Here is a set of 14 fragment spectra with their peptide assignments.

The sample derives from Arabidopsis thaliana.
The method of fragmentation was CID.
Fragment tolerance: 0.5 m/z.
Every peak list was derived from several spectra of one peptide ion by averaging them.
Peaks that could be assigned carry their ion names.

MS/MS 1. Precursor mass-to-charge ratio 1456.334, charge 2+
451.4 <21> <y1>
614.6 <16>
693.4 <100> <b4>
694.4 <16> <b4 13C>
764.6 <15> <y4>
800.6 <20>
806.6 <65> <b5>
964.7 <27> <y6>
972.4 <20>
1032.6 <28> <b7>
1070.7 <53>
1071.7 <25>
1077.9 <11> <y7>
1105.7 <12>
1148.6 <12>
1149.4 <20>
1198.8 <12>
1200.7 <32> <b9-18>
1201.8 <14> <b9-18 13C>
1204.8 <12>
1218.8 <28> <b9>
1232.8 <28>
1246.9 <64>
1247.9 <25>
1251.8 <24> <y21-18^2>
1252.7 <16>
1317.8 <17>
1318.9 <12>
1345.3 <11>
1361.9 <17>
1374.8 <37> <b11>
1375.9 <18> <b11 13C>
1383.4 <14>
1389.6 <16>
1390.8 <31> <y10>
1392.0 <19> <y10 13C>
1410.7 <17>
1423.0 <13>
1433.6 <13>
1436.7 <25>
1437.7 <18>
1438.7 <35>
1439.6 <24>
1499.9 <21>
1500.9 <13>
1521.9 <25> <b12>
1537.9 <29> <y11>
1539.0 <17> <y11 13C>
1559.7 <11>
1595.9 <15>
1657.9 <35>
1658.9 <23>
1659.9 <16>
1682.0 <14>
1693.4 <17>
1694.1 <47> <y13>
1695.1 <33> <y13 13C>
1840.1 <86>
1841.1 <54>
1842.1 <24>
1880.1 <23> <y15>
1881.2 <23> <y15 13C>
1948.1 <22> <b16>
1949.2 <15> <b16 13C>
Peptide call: (itraq8)-SSVDLPESVGVFGQQISLSLLK(itraq8)
Certainty: 0.90
Other possibilities: none in contention
Matched intensity: 45%
Backbone bonds with an ion: 10 of 21
Protein: Probable plastid-lipid-associated protein 3, chloroplastic (PAP3, O82291)
Taxon: Arabidopsis thaliana
Residues whose order the peaks leave open: S1-D4, P6-E7, S8-V9, G10-V11, G13-Q15, S17-L18, S19-L21

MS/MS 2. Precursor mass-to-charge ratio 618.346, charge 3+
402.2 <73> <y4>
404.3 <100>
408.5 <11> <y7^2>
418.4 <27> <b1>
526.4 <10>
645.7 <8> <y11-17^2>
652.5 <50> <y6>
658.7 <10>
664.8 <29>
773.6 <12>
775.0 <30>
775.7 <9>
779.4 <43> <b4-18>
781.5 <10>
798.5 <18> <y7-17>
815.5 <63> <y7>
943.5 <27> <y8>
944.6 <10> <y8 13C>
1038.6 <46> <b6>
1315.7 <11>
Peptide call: (itraq8)-IEYSLQYIHGIGR
Certainty: 0.90
Other possibilities: none in contention
Matched intensity: 63%
Backbone bonds with an ion: 5 of 12
Protein: Small ribosomal subunit protein uS13c (RPS13, P42732)
Taxon: Arabidopsis thaliana
Residues whose order the peaks leave open: E2-L5, I8-H9, G10-R13

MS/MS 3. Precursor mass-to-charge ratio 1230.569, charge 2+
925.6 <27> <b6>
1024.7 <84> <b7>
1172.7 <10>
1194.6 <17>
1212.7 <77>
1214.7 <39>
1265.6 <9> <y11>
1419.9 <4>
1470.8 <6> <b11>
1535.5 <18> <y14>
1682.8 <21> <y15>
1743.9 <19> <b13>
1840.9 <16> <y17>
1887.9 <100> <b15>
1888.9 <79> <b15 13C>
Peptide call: (itraq8)-FPASAFVGNDC(cam)LC(cam)GSPLSPC(cam)
Certainty: 0.90
Other possibilities: none in contention
Matched intensity: 72%
Backbone bonds with an ion: 8 of 19
Residues whose order the peaks leave open: F1-A3, S4-A5, G8-N9, D10-C11, L12-C13, G14-S15, P16-C20

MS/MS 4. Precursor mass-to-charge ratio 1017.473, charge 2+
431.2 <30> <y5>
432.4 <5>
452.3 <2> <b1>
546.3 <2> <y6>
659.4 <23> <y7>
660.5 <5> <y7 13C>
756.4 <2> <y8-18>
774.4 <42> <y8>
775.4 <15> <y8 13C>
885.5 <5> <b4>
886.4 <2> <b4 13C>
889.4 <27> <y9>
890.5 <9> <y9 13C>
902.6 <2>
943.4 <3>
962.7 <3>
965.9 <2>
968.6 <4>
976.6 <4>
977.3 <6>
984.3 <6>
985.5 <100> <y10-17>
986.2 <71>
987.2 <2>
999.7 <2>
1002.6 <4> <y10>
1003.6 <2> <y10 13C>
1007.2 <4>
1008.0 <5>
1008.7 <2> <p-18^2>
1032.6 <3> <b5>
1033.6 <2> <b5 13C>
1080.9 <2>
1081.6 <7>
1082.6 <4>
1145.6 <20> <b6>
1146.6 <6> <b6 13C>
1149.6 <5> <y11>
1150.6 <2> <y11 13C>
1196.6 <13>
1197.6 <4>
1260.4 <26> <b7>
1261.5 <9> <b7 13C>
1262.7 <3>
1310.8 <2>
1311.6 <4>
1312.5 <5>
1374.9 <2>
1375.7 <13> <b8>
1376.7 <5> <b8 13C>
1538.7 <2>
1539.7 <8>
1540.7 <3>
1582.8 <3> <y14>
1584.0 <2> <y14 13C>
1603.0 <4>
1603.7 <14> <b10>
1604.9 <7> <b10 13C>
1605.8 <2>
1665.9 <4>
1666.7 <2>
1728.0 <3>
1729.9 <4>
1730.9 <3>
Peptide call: (itraq8)-M(ox)C(cam)C(cam)LFIN(deam)DLDAGAGR
Certainty: 0.99
Other possibilities: none in contention
Matched intensity: 66%
Backbone bonds with an ion: 8 of 14
Protein: Ribulose bisphosphate carboxylase/oxygenase activase, chloroplastic (RCA, P10896)
Taxon: Arabidopsis thaliana
Residues whose order the peaks leave open: C2-L4, A11-R15

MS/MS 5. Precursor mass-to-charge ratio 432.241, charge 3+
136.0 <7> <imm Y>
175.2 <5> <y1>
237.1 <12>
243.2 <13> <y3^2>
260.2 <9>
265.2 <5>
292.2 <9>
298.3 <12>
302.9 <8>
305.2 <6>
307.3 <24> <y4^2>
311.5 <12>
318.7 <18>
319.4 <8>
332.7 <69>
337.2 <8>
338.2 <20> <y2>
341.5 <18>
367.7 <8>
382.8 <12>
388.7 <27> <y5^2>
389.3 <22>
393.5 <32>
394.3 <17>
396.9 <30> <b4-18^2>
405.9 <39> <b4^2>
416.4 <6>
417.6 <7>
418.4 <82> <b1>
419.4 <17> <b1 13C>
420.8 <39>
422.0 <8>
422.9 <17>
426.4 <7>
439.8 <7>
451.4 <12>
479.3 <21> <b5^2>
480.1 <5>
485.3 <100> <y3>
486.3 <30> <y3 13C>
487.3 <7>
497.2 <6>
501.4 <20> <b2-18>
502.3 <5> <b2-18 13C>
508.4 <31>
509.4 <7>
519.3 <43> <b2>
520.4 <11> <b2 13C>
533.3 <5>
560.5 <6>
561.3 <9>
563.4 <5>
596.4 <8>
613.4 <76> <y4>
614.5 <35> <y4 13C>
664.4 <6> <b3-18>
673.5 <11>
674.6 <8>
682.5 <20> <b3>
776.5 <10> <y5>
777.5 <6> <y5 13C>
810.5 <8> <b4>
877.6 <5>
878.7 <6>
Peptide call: (itraq8)-ITYQFYR
Certainty: 0.99
Other possibilities: none in contention
Matched intensity: 56%
Backbone bonds with an ion: 6 of 6
Residues whose order the peaks leave open: none

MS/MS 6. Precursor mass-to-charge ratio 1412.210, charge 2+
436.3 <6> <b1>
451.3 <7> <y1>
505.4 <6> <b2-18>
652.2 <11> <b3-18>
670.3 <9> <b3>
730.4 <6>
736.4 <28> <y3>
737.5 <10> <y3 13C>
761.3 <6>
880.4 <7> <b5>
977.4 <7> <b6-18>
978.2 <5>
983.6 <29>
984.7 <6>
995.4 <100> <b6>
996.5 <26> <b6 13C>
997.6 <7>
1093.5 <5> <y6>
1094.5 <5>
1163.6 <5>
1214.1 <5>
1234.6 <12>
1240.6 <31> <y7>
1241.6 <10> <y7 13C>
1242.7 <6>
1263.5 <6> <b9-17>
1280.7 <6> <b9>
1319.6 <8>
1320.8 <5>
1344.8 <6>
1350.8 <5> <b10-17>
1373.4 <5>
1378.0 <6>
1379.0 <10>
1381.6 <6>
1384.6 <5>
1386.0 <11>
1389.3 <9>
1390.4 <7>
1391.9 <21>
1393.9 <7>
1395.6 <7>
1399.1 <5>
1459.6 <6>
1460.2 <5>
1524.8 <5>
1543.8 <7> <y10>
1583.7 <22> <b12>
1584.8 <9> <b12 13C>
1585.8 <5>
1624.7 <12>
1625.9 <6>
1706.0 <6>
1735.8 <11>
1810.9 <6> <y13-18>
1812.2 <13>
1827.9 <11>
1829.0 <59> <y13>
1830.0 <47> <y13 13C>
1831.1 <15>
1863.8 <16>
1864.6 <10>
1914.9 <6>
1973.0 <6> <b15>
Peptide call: (itraq8)-MSFPLDGNNSTDFIEDWVK(itraq8)
Certainty: 0.99
Other possibilities: none in contention
Matched intensity: 56%
Backbone bonds with an ion: 10 of 18
Residues whose order the peaks leave open: S2-F3, P4-L5, G7-N9, S10-D12, I14-E15, W17-V18

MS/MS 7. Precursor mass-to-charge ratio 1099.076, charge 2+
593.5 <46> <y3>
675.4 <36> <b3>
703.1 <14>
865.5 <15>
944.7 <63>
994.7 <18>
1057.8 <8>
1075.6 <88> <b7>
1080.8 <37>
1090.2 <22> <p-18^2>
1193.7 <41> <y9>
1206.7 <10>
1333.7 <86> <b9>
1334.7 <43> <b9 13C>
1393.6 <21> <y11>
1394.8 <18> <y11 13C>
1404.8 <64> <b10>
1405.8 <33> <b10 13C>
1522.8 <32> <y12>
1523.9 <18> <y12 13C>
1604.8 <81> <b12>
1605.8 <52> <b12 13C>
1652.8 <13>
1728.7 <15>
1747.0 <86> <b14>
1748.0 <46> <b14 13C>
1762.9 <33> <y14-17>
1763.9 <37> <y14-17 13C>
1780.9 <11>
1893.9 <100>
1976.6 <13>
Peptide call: (itraq8)-LQEEEAAEEAAEAAK(itraq8)
Certainty: 0.99
Other possibilities: none in contention
Matched intensity: 74%
Backbone bonds with an ion: 8 of 14
Protein: Large ribosomal subunit protein uL29c (RPL29, Q9FJP3)
Taxon: Arabidopsis thaliana
Residues whose order the peaks leave open: L1-E3, E5-A6, A11-E12

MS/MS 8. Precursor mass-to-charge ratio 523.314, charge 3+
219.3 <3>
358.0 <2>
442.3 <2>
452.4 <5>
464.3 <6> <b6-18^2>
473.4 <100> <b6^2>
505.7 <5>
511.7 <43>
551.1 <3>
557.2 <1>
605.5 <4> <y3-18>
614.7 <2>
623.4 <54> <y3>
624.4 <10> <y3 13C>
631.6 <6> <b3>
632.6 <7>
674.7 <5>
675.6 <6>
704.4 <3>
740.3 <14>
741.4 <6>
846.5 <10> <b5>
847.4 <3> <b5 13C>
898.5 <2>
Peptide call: (itraq8)-VLNTNVDGK(itraq8)
Certainty: 0.90
Other possibilities: none in contention
Matched intensity: 64%
Backbone bonds with an ion: 3 of 8
Protein: Small ribosomal subunit protein uS13z/uS13y/uS13x (RPS18A, P34788)
Taxon: Arabidopsis thaliana
Residues whose order the peaks leave open: V1-N3, T4-N5, D7-K9

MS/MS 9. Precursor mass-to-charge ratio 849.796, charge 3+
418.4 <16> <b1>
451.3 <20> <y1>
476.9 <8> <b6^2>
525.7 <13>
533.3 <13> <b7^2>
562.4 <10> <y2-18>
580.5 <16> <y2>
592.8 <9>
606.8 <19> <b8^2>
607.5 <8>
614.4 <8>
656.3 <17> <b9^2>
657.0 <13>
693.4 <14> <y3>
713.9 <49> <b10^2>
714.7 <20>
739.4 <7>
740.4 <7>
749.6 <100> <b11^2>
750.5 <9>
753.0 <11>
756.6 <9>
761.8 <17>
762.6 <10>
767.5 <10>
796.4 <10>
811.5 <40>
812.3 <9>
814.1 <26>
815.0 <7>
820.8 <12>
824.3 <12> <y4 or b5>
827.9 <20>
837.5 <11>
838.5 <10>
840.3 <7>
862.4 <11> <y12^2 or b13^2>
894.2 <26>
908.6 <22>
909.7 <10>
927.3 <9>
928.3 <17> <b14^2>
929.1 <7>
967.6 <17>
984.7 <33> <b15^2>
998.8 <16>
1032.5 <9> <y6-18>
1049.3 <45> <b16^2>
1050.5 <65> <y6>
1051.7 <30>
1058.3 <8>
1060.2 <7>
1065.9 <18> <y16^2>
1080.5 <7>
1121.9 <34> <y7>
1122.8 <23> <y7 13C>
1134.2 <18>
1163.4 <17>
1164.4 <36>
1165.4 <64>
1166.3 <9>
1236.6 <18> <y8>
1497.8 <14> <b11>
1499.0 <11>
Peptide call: (itraq8)-LPHGDQLFVDAPEMIEK(itraq8)
Certainty: 0.99
Other possibilities: none in contention
Matched intensity: 48%
Backbone bonds with an ion: 10 of 16
Protein: Coatomer subunit beta-2 (At4g31490, Q9SV20)
Taxon: Arabidopsis thaliana
Residues whose order the peaks leave open: P2-Q6, P12-M14

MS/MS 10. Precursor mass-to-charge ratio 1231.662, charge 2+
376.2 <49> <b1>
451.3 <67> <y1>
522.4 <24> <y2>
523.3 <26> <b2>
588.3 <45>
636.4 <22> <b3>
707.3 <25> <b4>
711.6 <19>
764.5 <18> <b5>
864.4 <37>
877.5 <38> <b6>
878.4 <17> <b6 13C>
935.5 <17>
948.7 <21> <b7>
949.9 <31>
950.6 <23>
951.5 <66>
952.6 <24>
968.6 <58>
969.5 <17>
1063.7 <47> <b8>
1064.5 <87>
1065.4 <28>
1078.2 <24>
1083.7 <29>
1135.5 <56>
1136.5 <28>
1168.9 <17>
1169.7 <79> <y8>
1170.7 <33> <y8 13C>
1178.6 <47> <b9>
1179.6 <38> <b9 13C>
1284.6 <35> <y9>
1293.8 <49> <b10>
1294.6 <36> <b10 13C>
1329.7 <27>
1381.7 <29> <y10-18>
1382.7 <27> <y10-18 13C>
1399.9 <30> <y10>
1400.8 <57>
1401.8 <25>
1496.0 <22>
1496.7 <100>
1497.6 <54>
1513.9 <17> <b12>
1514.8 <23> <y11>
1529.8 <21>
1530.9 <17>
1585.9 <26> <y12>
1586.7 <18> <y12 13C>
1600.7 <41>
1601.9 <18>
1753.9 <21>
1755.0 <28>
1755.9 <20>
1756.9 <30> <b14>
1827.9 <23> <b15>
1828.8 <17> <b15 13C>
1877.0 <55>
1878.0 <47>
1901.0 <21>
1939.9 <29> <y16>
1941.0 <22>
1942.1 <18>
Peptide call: (itraq8)-AFIAGIADDN(deam)GYGWAIAK(itraq8)
Certainty: 0.99
Other possibilities: none in contention
Matched intensity: 43%
Backbone bonds with an ion: 15 of 17
Protein: Enoyl-[acyl-carrier-protein] reductase [NADH], chloroplastic (MOD1, Q9SLA8)
Taxon: Arabidopsis thaliana
Residues whose order the peaks leave open: G11-Y12, G13-W14

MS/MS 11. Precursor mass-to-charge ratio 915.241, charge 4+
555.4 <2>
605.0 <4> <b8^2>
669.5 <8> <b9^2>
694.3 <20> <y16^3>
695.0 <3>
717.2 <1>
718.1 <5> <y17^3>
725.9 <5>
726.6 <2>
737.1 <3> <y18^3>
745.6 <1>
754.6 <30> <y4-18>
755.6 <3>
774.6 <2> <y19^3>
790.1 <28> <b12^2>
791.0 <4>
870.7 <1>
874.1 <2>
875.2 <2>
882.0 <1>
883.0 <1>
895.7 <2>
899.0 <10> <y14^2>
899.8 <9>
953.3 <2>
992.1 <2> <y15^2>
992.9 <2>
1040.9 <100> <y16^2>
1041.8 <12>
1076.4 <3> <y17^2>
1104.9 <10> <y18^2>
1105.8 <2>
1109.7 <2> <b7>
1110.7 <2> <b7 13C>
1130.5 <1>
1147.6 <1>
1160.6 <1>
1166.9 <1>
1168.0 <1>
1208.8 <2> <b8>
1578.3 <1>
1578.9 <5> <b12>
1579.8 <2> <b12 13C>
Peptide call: (itraq8)-DFDNIAEVELGAPWPFPPLEATATLAHK(itraq8)
Certainty: 0.90
Other possibilities: none in contention
Matched intensity: 79%
Backbone bonds with an ion: 8 of 27
Protein: Plastid-lipid-associated protein 6, chloroplastic (PAP6, Q9LW57)
Taxon: Arabidopsis thaliana
Residues whose order the peaks leave open: D1-E7, P15-K28

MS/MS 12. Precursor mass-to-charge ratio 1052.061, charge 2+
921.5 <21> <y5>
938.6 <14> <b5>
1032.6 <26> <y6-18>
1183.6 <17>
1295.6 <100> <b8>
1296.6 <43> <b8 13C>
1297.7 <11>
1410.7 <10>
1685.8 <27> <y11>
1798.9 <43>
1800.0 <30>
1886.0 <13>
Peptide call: (itraq8)-LYLDEDELPEMK(itraq8)
Certainty: 0.90
Other possibilities: none in contention
Matched intensity: 65%
Backbone bonds with an ion: 4 of 11
Protein: Alpha-xylosidase 1 (XYL1, Q9S7Y7)
Taxon: Arabidopsis thaliana
Residues whose order the peaks leave open: Y2-E5, D6-E7, P9-K12

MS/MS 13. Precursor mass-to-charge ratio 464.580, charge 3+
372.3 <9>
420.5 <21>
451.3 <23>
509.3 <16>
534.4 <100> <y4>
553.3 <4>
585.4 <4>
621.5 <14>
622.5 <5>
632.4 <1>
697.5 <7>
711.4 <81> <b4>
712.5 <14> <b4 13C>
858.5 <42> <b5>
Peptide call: (itraq8)-YGGEFYVPR
Certainty: 0.90
Other possibilities: none in contention
Matched intensity: 69%
Backbone bonds with an ion: 2 of 8
Protein: Lipoxygenase 2, chloroplastic (LOX2, P38418)
Taxon: Arabidopsis thaliana
Residues whose order the peaks leave open: Y1-E4, Y6-R9

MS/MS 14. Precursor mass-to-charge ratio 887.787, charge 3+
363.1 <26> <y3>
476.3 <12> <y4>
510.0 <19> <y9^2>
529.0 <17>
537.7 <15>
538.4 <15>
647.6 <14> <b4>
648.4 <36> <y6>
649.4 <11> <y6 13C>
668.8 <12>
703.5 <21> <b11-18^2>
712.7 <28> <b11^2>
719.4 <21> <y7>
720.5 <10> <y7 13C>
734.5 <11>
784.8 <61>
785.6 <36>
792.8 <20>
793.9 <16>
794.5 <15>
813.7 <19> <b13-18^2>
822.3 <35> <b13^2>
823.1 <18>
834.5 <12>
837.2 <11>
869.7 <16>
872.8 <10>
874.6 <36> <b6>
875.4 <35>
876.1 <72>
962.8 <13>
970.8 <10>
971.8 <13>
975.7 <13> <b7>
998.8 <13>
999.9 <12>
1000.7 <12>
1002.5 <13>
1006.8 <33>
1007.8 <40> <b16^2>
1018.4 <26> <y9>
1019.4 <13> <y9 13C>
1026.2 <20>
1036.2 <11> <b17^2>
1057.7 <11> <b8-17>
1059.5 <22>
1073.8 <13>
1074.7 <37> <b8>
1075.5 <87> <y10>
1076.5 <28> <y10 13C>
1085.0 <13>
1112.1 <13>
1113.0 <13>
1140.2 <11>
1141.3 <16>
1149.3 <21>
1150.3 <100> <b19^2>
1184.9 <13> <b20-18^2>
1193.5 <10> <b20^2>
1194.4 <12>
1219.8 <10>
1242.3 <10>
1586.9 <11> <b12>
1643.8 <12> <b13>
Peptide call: (itraq8)-GTAILNTVFDSYGPW(ox)AGDISTR
Certainty: 0.99
Other possibilities: none in contention
Matched intensity: 51%
Backbone bonds with an ion: 13 of 21
Protein: Putative elongation factor TypA-like SVR3, chloroplastic (SVR3, F4K410)
Taxon: Arabidopsis thaliana
Residues whose order the peaks leave open: G1-I4, L5-N6, F9-S11, P14-W15, T21-R22